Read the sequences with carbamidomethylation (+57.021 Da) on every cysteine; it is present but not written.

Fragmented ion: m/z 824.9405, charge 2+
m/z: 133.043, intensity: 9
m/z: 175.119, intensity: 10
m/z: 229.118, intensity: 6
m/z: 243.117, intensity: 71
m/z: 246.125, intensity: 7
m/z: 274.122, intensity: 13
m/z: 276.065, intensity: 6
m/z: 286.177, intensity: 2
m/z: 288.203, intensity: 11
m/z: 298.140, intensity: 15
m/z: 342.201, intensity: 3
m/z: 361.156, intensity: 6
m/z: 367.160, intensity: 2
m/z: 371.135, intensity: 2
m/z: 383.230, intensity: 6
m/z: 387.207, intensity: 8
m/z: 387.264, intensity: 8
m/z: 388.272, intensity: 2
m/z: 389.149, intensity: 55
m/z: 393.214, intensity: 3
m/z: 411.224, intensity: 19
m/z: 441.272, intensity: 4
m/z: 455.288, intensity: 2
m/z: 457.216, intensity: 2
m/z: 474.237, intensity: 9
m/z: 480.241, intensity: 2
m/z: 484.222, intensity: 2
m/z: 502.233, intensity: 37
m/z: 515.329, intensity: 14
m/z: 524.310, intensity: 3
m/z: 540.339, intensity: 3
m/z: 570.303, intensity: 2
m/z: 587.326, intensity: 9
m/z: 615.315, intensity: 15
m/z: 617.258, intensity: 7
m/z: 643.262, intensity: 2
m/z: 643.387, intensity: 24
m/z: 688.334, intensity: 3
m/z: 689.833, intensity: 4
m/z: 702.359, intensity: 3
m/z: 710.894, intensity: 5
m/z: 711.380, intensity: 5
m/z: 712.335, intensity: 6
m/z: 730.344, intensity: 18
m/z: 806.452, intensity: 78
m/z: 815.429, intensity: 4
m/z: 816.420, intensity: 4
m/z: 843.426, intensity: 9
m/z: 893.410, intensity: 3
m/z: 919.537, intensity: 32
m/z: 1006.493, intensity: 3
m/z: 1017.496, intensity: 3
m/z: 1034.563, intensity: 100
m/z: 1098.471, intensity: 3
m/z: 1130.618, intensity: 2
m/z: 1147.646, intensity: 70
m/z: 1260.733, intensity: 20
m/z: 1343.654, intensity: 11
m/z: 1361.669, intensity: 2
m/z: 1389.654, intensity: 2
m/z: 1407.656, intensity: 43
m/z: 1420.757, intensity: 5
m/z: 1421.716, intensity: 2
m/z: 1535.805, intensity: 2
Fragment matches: 175.119 = y1 +R, 288.203 = y2 +L, 515.329 = y4 +QV, 643.387 = y5 +Q, 806.452 = y6 +Y, 919.537 = y7 +I, 1034.563 = y8 +D, 1147.646 = y9 +L, 1260.733 = y10 +L, 1420.757 = y11 +C, 229.118 = b2 +LD, 389.149 = b3 +C, 502.233 = b4 +L, 615.315 = b5 +L, 730.344 = b6 +D, 843.426 = b7 +I, 1006.493 = b8 +Y, 1361.669 = b11 +QQV, 1130.618 = y9-NH3, 371.135 = b3-H2O, 484.222 = b4-H2O, 712.335 = b6-H2O, 1343.654 = b11-H2O, 361.156 = a3, 474.237 = a4, 587.326 = a5, 815.429 = a7, 816.420 = prec-NH3++, 246.125 = CL-CO internal, 274.122 = CL internal, 276.065 = DC internal, 342.201 = LLD internal, 387.207 = CLL internal, 455.288 = LLDI internal, 133.043 = imm C(cam)
Peptide matches: {"LDCLLDIYQQVLR": "99%"}
PTMs: only the fixed ones | Formula: C73H121N19O22S | Calculated mass: 1647.8654 Da | Error: +0.6 ppm | Intensity explained: 72% | Backbone bonds with an ion: 10 of 12 | Observed mass: 1647.866 Da | Residues the ladder does not order: L1-D2, Q10-V11

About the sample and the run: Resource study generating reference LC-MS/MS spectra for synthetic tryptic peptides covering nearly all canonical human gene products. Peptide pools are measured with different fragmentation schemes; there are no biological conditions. Experimental condition: run type: standard. Fragmentation | HCD. Material: synthetic peptides.